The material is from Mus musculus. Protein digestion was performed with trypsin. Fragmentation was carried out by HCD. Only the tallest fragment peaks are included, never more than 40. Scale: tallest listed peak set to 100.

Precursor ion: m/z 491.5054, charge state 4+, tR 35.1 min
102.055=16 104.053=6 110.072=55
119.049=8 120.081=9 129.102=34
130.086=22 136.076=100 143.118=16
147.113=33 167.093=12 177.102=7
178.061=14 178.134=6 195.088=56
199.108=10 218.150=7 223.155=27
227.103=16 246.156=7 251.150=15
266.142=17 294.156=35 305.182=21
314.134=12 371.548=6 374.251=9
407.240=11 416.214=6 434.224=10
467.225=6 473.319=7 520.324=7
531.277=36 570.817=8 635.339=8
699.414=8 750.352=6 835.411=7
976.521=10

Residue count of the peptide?
Number of residues: 17.

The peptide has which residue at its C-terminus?
The residue is lysine (K).

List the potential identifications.
GHVLLHRTPEEYPESAK (99%)

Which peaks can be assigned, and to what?
147.113: y1+
218.150: y2+
305.182: y3+
434.224: y4+
531.277: y5+
266.142: y5++
195.088: b2+
294.156: b3+
407.240: b4+
520.324: b5+
570.817: b10++
635.339: b11++
129.102: y1-H2O+
130.086: y1-NH3+
416.214: y4-H2O+
167.093: a2+
199.108: TP internal
223.155: LH-CO internal
227.103: PE internal
251.150: LH internal
314.134: PES internal
102.055: Imm-E
110.072: Imm-H
136.076: Imm-Y

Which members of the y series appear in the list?
y1, y2, y3, y4 and y5.